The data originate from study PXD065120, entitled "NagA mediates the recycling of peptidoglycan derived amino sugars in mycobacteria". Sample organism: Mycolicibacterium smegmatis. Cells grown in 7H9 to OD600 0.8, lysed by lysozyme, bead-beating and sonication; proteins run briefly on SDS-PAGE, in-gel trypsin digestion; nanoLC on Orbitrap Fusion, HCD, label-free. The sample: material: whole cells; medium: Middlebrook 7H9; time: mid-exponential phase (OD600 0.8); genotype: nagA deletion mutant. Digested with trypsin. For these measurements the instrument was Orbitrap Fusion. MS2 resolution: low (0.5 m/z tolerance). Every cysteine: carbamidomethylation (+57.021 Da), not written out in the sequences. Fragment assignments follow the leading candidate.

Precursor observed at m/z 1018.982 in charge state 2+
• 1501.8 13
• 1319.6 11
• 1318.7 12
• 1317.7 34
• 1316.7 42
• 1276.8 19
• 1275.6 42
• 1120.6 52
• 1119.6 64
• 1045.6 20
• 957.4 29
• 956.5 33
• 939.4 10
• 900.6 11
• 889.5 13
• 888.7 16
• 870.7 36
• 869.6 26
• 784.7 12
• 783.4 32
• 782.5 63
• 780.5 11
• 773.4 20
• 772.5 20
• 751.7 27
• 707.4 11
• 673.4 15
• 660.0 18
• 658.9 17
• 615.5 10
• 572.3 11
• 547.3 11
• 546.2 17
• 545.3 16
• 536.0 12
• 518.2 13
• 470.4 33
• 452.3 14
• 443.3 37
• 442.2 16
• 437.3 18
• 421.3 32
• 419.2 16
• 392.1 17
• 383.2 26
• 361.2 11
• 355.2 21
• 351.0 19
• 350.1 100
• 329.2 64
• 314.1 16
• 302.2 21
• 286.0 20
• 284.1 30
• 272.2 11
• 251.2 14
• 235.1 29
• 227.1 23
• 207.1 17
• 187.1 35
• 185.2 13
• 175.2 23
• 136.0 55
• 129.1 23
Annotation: {"y1": 175.2, "y3": 329.2, "y4": 443.3, "y5": 572.3, "y7": 782.5, "y8": 869.6, "y9": 956.5, "y10": 1119.6, "y12": 1275.6, "y14": 1501.8, "b2": 235.1, "b3": 350.1, "b5-H2O": 518.2, "a2": 207.1, "b3 isotope": 351.0, "y7 isotope": 783.4, "y10 isotope": 1120.6, "y12 isotope": 1276.8}
Suggested sequence: YADVSPEGVYSSPIENPGR (confidence 98%)
Chemical formula: C89H133N23O32 | Explained intensity: 42% | Backbone bonds with an ion: 12 of 18 | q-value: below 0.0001 | From protein: acyl-CoA oxidase (MSMEG_4474, A0R0Q9) | Position in protein: 251-269 | Taxon: Mycolicibacterium smegmatis | Observed mass: 2035.949 Da | Residues the ladder does not order: Y1-A2, V4-S5, P6-E7, G8-V9, P13-I14, P17-G18